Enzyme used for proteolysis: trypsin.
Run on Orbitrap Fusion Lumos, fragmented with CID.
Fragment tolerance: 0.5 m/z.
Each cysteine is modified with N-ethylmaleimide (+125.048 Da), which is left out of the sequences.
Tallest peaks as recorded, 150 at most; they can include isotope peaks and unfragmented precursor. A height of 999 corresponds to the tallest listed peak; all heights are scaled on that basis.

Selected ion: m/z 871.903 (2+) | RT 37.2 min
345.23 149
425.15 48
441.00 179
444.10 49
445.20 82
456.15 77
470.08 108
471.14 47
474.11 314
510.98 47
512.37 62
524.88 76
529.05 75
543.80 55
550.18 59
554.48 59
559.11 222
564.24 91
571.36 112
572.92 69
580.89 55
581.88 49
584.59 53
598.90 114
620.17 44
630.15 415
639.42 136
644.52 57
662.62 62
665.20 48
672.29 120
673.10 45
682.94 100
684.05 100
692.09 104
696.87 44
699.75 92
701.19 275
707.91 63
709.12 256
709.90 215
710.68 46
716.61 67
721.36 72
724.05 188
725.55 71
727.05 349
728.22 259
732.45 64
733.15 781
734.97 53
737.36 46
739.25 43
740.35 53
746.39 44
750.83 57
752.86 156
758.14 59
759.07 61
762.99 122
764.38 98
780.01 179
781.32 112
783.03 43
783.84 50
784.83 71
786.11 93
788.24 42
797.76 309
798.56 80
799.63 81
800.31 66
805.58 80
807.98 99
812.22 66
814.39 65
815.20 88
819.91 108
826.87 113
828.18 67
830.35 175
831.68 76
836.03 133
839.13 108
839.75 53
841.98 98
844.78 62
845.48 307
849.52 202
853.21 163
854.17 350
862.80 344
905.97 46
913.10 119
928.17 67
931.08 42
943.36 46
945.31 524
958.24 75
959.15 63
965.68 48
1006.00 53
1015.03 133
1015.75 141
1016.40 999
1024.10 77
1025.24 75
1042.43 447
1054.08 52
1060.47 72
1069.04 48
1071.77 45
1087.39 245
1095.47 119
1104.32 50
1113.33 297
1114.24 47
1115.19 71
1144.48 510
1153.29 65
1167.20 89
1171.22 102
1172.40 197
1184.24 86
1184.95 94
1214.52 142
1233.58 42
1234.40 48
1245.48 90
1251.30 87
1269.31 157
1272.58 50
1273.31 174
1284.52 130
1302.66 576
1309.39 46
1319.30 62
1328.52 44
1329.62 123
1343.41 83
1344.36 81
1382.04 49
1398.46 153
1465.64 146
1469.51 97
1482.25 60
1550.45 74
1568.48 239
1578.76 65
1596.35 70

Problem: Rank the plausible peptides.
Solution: AEDPGEQGMTPLDAGVR
Probability correct: 90%

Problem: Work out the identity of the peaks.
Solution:
* 1016.40 = y10
* 1144.48 = y11
* 630.15 = y6
* 727.05 = b7
* 862.80 = precursor-H2O++
* 1113.33 = b11
* 709.12 = b7-H2O
* 1568.48 = b16
* 1273.31 = y12
* 598.90 = b6
* 470.08 = b5
* 1469.51 = b15
* 1550.45 = b16-H2O
* 1114.24 = b11 13C
* 471.14 = b5 13C

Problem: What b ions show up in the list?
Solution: b5, b6, b7, b11, b15 and b16.